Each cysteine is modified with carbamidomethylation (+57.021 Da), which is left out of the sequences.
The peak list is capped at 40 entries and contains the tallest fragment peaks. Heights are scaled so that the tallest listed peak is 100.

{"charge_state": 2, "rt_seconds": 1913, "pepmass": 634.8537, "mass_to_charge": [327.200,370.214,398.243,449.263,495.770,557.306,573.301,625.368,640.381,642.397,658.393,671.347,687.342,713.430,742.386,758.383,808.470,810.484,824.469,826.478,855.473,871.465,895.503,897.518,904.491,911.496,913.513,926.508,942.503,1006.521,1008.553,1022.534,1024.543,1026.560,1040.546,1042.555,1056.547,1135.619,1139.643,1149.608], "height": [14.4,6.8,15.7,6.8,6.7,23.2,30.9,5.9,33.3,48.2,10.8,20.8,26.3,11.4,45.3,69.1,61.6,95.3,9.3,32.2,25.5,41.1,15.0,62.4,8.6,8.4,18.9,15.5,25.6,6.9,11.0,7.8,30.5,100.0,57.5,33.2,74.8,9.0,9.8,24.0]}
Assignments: 573.301 = y5 | 687.342 = y6 | 758.383 = y7 | 871.465 = y8 | 942.503 = y9 | 1056.547 = y10 | 327.200 = b3 | 398.243 = b4
Rank 1: VINALANP[+15.9949]IDGR (prob. 65%); else something unlisted (prob. 35%)
Observed mass: 1267.693 Da

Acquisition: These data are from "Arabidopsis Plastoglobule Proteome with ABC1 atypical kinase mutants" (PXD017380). Sampled organism(s): Arabidopsis thaliana. Sample details: strain: Col-0; time: 2.5 weeks growth; medium: soil, 16 hour photoperiod. The proteins underwent trypsin digestion. The instrument used was Q Exactive.